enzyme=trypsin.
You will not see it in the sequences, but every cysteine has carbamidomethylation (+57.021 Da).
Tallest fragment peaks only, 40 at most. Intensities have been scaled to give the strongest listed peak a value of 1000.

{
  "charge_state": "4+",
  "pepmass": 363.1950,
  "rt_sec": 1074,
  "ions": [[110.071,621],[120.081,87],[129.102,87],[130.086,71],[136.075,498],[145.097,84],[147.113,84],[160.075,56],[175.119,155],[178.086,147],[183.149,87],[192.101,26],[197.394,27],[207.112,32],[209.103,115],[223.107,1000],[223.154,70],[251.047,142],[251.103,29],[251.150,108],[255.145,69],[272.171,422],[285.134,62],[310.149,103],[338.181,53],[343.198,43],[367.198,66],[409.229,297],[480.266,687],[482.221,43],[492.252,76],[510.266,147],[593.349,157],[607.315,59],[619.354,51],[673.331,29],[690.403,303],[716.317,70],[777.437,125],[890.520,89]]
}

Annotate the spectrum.
* 223.107 = a2
* 480.266 = y4
* 110.071 = Imm-H
* 136.075 = Imm-Y
* 272.171 = y2
* 690.403 = y6
* 409.229 = y3
* 593.349 = y5
* 175.119 = y1
* 777.437 = y7
* 209.103 = int. AH
* 251.150 = int. HL
* 310.149 = int. TAH
* 890.520 = y8
* 223.154 = int. HL-CO
* 255.145 = y2-NH3
* 338.181 = int. HLS
* 343.198 = y9+++
* 251.103 = b2
* 673.331 = b6

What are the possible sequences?
SYTAHLSPIAHPR 99%